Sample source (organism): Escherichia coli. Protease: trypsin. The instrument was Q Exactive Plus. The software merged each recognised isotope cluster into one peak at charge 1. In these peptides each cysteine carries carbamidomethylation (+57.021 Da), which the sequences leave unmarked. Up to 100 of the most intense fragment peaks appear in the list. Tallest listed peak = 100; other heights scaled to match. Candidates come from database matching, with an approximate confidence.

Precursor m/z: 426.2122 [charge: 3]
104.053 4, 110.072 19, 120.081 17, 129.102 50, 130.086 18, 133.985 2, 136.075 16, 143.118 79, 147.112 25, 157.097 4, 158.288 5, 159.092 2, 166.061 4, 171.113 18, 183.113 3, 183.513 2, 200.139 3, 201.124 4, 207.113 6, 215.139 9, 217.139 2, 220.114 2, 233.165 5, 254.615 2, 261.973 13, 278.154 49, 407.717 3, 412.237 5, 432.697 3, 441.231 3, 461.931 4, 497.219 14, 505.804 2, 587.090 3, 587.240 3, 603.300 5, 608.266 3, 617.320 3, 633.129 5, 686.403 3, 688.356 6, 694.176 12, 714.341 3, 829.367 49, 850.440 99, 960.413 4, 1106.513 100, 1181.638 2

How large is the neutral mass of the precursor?
1275.615 Da. Working: subtract the proton mass 1.00728 from the m/z, then multiply by 3.

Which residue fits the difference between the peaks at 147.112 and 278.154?
The residue mass of methionine (M) is 131.040, which matches the gap of 131.042.

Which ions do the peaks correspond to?
y1 (147.11); y2 (278.15); y7^2+ (432.70); y8^2+ (497.22); y9 (1106.51); y10^2+ (603.30); b2 (171.11); y1-18 (129.10); y1-17 (130.09); a2 (143.12); imm M (104.05)

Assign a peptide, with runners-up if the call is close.
AVLEERADDMK - 0.99

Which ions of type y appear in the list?
y1, y2, y7, y8, y9 and y10.

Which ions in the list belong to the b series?
b2.